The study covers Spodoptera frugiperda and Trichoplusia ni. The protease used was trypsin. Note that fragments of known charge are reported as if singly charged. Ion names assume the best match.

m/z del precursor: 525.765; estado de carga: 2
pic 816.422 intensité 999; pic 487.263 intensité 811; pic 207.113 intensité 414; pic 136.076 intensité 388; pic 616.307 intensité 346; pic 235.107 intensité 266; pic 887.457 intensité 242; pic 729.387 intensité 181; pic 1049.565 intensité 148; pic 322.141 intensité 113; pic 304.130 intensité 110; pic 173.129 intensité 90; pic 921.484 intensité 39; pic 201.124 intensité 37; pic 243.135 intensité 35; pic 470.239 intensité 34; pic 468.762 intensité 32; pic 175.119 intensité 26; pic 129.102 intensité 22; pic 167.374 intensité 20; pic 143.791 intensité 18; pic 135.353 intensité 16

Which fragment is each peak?
175.12,y1
487.26,y4
616.31,y5
729.39,y6
816.42,y7
887.46,y8
235.11,b2
322.14,b3
470.24,y4-NH3
304.13,b3-H2O
207.11,a2
173.13,internal-SL-CO
201.12,internal-SL
243.14,internal-LE
136.08,Imm-Y

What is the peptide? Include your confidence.
YASLEPSQR
Conf.: 99%

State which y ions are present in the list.
y1, y4, y5, y6, y7 and y8.

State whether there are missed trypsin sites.
It has none.

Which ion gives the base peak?
m/z 816.422: y7, the last 7 residues (SLEPSQR), charge 1+.

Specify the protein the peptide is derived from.
EH domain-binding protein 1 (LOC113505705, A0A7E5WVJ8, Trichoplusia ni), residues 124 to 132.